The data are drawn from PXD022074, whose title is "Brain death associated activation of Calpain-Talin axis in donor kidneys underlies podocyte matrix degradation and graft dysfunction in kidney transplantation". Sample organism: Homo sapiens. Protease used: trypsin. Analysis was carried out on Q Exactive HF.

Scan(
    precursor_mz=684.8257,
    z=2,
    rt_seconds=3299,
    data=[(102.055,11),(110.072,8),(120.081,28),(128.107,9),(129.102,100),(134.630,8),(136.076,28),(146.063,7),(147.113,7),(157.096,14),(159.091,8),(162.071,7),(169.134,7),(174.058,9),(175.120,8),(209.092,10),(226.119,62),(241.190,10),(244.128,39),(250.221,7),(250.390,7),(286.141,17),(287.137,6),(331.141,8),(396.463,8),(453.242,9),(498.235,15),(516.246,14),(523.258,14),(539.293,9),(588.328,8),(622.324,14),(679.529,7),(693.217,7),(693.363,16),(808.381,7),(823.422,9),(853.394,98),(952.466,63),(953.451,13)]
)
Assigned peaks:
mz,ion
175.120,y1 +R
523.258,y5
622.324,y6 +V
693.363,y7 +A
853.394,y8 +C(cam)
952.466,y9 +V
174.058,b1 +(ac)-M
516.246,b4 +DKV
498.235,b4-H2O
146.063,a1
331.141,int. VC(cam)A
120.081,imm(F)
Candidates:
1. (ac)-MDKVC(cam)AVFGGSR (confidence 99%)
Calculated monoisotopic mass: 1367.6326 Da | Precursor mass error: +3.1 ppm | Share of listed intensity explained: 40% | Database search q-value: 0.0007 | Precursor neutral mass: 1367.637 Da | Residues the ladder does not order: D2-K3, F8-S11